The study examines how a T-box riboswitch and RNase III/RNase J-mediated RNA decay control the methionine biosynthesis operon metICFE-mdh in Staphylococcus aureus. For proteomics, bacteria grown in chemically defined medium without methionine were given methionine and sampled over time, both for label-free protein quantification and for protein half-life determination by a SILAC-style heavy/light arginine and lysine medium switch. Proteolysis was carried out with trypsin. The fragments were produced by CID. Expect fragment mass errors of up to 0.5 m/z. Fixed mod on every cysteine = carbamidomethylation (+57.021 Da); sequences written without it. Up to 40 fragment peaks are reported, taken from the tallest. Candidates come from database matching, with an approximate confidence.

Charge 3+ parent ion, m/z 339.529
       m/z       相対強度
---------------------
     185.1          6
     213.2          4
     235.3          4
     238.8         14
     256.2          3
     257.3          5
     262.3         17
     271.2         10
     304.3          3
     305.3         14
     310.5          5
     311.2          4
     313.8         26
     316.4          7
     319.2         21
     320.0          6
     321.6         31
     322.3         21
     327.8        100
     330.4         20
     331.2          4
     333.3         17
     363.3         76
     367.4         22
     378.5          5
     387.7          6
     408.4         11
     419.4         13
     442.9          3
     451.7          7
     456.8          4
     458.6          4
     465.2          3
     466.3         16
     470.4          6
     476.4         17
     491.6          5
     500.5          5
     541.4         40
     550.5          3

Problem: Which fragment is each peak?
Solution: y(2) at 262.3 | y(3) at 363.3 | y(4) at 476.4 | y(4) 2+ at 238.8 | b(4) at 470.4 | b(5) at 541.4 | b(5) 2+ at 271.2 | b(6) 2+ at 327.8 | y(6)-H2O 2+ at 322.3

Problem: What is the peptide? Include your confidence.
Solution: NKLNALTDK
Confidence: 0.99

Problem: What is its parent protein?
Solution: Small ribosomal subunit protein uS3 (rpsC, A6QJ86), residues 88 to 96.